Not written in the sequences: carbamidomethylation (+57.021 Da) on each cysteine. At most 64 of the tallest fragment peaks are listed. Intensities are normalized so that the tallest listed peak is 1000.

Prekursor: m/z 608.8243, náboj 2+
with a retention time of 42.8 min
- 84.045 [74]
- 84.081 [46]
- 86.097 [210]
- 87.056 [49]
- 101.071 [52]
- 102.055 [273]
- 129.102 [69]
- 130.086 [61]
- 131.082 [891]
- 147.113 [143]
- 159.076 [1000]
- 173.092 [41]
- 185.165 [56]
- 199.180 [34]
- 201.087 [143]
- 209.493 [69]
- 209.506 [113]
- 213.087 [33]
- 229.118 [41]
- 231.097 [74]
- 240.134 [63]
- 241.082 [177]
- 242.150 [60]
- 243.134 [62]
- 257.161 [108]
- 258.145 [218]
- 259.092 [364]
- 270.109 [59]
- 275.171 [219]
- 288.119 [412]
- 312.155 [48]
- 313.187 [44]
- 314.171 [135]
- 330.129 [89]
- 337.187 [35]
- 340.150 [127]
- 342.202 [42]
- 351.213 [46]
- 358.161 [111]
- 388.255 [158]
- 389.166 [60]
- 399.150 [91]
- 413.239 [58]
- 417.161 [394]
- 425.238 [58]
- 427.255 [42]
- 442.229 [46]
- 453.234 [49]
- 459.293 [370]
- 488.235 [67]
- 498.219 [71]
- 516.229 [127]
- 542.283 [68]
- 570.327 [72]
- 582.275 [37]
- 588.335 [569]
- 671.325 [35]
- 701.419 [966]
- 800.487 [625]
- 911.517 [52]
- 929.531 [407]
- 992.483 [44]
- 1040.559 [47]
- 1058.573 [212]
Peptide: SAEEVIEALQK - very high
Modifications: none
Error: -0.5 ppm
Explained intensity: 93%
Cleavages seen: 9 of 10
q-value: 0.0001
Taxon: Synechocystis sp.
Order not fixed by the main ion series: S1-A2
Fragment annotation:
84.045	imm(E-H2O)
84.081	imm(K-NH3)
86.097	imm(L/I)
101.071	imm(Q)
102.055	imm(E)
129.102	y1-H2O
130.086	y1-NH3
131.082	a2
147.113	y1
159.076	b2
173.092	AE-CO internal
201.087	AE internal
229.118	EV internal
231.097	EE-CO internal
241.082	EE-H2O internal
242.150	LQ internal
243.134	IE internal
257.161	y2-H2O
258.145	y2-NH3
259.092	EE internal
270.109	b3-H2O
275.171	y2
288.119	b3
313.187	ALQ internal
314.171	IEA internal
330.129	AEE internal
340.150	EEV-H2O internal
342.202	EVI internal
351.213	y6(2+)
358.161	EEV internal
388.255	y3
389.166	a4
399.150	b4-H2O
413.239	VIEA internal
417.161	b4
427.255	IEAL internal
442.229	EALQ internal
459.293	y4
488.235	a5
498.219	b5-H2O
516.229	b5
570.327	y5-H2O
588.335	y5
701.419	y6
800.487	y7
911.517	y8-H2O
929.531	y8
1040.559	y9-H2O
1058.573	y9

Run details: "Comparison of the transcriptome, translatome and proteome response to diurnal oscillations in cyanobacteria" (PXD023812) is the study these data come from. This sample is of Synechocystis sp. PCC 6803 substr. GT-I origin. Sample details: strain: PCC 6803 substrain GT-I; material: cells; medium: BG-11; setting: turbidostat photobioreactor, artificial day-night light regime, 7% CO2. Protease used: trypsin. Instrument = Q Exactive HF; fragmentation = HCD.